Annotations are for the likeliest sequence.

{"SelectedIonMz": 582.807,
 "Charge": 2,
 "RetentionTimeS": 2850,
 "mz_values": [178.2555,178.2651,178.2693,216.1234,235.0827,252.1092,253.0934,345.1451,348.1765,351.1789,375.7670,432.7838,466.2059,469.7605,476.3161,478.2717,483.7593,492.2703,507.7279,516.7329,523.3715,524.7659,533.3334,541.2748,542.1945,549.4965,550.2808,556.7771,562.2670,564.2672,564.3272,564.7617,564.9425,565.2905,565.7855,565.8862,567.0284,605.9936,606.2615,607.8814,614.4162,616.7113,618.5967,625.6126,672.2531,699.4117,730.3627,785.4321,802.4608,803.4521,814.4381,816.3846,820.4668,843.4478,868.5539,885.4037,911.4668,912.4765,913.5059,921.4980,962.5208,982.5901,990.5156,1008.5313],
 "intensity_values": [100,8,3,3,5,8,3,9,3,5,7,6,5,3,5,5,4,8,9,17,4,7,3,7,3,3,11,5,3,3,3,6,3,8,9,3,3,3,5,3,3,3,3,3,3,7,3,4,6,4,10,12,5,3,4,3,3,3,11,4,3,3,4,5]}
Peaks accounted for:
345.1451: y2
699.4117: y5
814.4381: y6
913.5059: y7
252.1092: b2
351.1789: b3
466.2059: b4
820.4668: b7
492.2703: b8++
235.0827: b2-NH3
562.2670: b5-NH3
802.4608: b7-H2O
483.7593: b8-NH3++
Sequence: NHVDIKIYY, firm, 99%
PTMs: none | Calculated monoisotopic mass: 1163.5975 Da | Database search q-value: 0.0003 | Protein match: Transmembrane 9 superfamily member 2 (TM9SF2, Q99805) | Measured neutral mass: 1163.599 Da

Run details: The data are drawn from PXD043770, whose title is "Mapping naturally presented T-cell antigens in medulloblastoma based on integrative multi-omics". Species sampled: Homo sapiens. Sample details: material: brain tumor tissue; clinical group: medulloblastoma; extract: HLA class I immunoprecipitation (W6/32). Enzyme: none (no digestion step). How were the spectra acquired? On Orbitrap Fusion Lumos, using CID.